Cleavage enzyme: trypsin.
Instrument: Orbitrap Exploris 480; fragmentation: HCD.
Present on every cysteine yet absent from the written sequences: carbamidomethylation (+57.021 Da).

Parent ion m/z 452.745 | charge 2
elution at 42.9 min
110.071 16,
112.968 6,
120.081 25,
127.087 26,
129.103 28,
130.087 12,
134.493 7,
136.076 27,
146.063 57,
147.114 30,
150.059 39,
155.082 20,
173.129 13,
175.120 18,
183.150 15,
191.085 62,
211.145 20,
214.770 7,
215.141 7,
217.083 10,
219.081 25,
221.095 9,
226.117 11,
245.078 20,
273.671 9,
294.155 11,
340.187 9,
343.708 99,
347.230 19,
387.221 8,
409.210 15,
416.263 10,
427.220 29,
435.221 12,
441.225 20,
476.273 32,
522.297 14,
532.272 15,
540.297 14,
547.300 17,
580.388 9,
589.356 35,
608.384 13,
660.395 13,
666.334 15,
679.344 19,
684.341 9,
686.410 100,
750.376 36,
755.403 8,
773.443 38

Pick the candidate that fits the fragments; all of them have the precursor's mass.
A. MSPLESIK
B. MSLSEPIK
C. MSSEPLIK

Option A, MSPLESIK. Series b and y, matched ions: 9 for A, 6 for B and 6 for C.

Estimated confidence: very strong, 99%
Assigned peaks: 129.103 (y_1-H2O) | 130.087 (y_1-NH3) | 147.114 (y_1) | 183.150 (int(PL-CO)) | 191.085 (a_2) | 211.145 (int(PL)) | 217.083 (int(ES)) | 219.081 (b_2) | 340.187 (int(PLE)) | 343.708 (y_6(2+)) | 347.230 (y_3) | 387.221 (y_7(2+)) | 427.220 (int(SPLE)) | 476.273 (y_4) | 589.356 (y_5) | 686.410 (y_6) | 773.443 (y_7)